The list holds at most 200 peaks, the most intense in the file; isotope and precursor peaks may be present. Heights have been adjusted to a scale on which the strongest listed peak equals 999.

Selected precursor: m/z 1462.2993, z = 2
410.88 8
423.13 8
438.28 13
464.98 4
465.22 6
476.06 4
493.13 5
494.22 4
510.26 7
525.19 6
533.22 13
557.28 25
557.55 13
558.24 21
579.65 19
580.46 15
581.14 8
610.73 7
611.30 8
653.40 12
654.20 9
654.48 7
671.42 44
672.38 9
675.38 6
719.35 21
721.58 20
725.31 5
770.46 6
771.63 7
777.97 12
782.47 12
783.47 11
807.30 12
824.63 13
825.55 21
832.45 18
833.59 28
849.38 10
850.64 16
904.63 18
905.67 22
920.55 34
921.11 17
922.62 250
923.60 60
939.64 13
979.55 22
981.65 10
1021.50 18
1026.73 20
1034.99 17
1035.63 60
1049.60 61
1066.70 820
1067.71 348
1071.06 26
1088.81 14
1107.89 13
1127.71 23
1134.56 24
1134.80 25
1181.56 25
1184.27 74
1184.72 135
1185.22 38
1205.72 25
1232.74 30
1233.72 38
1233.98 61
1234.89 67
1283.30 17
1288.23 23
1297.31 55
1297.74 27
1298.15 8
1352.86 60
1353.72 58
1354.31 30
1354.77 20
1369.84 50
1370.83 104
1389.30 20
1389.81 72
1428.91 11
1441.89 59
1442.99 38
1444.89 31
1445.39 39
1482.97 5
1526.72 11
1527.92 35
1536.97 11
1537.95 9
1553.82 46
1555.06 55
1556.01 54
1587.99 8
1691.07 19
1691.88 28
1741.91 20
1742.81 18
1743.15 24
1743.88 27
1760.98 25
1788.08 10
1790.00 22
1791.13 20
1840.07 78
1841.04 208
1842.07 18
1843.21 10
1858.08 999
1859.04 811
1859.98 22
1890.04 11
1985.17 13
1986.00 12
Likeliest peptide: RPIVIPMDIVVHAIGMDPNALNPEIAK
Match probability: 0.99
PTMs: none | Calculated mass: 2922.5823 Da | Share of listed intensity explained: 73% | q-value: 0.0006 | Neutral mass: 2922.584 Da | Order taken from the database: R1-D8, G15-M16, P18-L21, E24-K27
Ions assigned: 557.28: y(5)+; 671.42: y(6)+; 1066.70: y(10)+; 1181.56: y(11)+; 1369.84: y(13)+; 1553.82: y(15)+; 1790.00: y(17)+; 922.62: b(8)+; 1035.63: b(9)+; 1134.80: b(10)+; 1233.72: b(11)+; 1370.83: b(12)+; 1441.89: b(13)+; 1555.06: b(14)+; 1743.15: b(16)+; 1858.08: b(17)+; 1232.74: b(23)++; 1049.60: y(10)-NH3+; 905.67: b(8)-NH3+; 1352.86: b(12)-H2O+; 1840.07: b(17)-H2O+; 1841.04: b(17)-NH3+; 1205.72: a(11)+; 672.38: y(6)+ isotope; 923.60: b(8)+ isotope; 1067.71: y(10)+ isotope; 1353.72: b(12)-H2O+ isotope; 1442.99: b(13)+ isotope; 1556.01: b(14)+ isotope; 1791.13: y(17)+ isotope; 1842.07: b(17)-NH3+ isotope; 1859.04: b(17)+ isotope

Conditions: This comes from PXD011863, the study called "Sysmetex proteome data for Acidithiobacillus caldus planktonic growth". The analysed material came from Acidithiobacillus caldus. Experimental condition: material: planktonic cells. Proteolysis: trypsin. The experiment used LTQ Orbitrap Elite as its mass spectrometer. MS2 resolution: low (0.5 m/z tolerance).